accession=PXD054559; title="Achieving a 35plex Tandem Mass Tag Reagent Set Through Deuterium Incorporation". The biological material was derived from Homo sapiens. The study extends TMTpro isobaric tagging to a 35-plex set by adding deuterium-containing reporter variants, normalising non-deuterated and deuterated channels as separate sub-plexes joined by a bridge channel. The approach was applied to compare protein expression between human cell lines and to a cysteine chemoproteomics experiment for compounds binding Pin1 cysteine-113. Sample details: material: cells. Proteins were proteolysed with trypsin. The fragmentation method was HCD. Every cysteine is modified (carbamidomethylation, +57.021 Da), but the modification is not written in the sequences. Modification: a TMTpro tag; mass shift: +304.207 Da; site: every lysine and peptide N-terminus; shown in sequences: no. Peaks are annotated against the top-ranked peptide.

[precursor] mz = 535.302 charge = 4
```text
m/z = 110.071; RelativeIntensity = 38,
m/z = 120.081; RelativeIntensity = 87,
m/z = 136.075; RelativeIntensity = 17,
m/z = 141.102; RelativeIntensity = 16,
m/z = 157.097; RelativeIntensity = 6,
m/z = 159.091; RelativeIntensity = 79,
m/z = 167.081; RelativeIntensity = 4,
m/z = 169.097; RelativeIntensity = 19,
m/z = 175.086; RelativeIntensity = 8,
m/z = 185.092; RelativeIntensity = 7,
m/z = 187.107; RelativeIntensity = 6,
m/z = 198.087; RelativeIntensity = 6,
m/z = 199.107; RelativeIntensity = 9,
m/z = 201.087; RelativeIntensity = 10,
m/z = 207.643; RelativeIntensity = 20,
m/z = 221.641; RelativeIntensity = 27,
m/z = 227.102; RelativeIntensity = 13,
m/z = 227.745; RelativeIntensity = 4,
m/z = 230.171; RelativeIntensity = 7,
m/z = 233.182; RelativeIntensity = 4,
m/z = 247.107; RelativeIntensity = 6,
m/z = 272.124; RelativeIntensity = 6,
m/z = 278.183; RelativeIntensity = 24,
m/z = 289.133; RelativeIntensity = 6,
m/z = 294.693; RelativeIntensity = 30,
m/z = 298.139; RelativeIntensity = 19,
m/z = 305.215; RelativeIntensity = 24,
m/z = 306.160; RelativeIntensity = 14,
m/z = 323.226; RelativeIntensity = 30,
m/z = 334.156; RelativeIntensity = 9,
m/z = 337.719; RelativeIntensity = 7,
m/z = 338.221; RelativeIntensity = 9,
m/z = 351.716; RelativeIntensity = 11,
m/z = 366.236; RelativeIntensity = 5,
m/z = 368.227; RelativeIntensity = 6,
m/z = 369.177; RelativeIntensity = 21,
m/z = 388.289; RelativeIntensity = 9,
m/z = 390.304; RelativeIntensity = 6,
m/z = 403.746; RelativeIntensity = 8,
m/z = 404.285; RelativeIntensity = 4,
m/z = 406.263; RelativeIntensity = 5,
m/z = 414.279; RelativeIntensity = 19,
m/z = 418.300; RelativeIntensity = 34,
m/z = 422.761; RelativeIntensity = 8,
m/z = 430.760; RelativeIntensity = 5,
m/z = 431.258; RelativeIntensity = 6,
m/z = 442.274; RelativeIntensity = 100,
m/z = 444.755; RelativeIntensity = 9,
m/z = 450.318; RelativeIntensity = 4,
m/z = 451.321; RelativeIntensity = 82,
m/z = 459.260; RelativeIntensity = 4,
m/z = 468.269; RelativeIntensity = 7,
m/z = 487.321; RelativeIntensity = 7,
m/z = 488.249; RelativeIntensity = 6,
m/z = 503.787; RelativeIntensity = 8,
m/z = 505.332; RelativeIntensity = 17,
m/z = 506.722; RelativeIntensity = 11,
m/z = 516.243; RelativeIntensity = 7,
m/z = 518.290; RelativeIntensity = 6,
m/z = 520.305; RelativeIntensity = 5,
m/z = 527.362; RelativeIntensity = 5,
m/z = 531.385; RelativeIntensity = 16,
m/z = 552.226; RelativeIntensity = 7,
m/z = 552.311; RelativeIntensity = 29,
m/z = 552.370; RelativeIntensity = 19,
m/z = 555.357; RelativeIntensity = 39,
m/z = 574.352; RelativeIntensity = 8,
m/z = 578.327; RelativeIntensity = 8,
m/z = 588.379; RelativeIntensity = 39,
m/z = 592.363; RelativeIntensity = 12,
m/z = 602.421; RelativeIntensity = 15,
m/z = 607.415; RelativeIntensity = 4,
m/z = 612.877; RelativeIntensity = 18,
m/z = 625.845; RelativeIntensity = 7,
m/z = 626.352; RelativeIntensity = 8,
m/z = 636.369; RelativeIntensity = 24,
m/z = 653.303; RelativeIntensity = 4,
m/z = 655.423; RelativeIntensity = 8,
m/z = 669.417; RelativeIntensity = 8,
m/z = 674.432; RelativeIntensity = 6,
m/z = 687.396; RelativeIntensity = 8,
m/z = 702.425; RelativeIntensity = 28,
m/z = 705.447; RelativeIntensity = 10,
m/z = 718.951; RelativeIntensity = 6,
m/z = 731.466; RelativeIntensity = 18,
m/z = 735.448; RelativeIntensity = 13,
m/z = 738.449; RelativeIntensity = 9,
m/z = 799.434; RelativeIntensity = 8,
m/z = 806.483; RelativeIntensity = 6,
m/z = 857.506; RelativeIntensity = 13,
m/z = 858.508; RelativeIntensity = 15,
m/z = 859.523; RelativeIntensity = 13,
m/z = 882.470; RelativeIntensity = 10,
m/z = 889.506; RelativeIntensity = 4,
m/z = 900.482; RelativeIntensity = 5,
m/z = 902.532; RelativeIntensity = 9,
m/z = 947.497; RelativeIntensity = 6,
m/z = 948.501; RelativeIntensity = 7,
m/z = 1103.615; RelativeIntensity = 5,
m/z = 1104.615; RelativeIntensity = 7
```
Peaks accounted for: y1 +K = 451.321; y2 +T = 552.370; y3 +W = 738.449; b1 +L = 418.300; b2 +L = 531.385; b3 +A = 602.421; b4 +E = 731.466; b6 +AG = 859.523; a1 = 390.304; AEA internal = 272.124; imm(W) = 159.091; intact tag = 305.215
Candidates, best first:
  LLAEAGMPSPEWTK [fairly confident]
Mods: only the fixed ones; Formula: C85[13C]14H158N18[15N]4O27S; Matched intensity: 22%; Backbone bonds with an ion: 8 of 13; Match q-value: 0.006; From protein: Pseudouridylate synthase TRUB1 (TRUB1, Q8WWH5); Protein's organism: Homo sapiens; Neutral mass: 2137.179 Da
Further peaks fit a co-eluting peptide: HLFWFPAEAFHK (4+, m/z 535.30): b2 = 555.357; y2 = 588.379; b3 = 702.425; y3 = 735.448; y4 = 806.483; y7 = 1103.615